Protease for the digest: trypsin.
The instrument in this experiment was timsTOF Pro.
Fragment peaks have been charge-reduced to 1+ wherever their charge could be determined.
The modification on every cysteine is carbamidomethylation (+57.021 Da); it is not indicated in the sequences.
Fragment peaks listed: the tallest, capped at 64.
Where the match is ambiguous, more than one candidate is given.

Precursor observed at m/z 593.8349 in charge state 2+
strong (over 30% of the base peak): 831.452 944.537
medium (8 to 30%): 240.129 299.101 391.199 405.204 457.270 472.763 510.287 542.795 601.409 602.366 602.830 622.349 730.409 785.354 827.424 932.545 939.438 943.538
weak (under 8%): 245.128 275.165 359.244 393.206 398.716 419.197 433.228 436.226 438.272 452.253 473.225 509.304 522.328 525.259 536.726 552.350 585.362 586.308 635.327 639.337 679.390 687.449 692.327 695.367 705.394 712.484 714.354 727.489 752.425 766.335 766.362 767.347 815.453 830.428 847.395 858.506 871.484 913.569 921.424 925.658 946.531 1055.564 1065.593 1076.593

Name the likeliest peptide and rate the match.
#1 LELTELEAIR (98%)

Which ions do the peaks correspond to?
y3 (359.244); b4 (457.270); int ELTE (473.225); b5 (586.308); y6 (730.409); y7 (831.452); y8 (944.537); y9-H2O (1055.564)

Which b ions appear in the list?
b4 and b5.

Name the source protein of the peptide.
TBC1 domain family member 2B (TBC1D2B, Q9UPU7), residues 930 to 939.

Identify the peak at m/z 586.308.
That's b5 at m/z 586.308, in other words the first 5 residues (LELTE), charge 1+.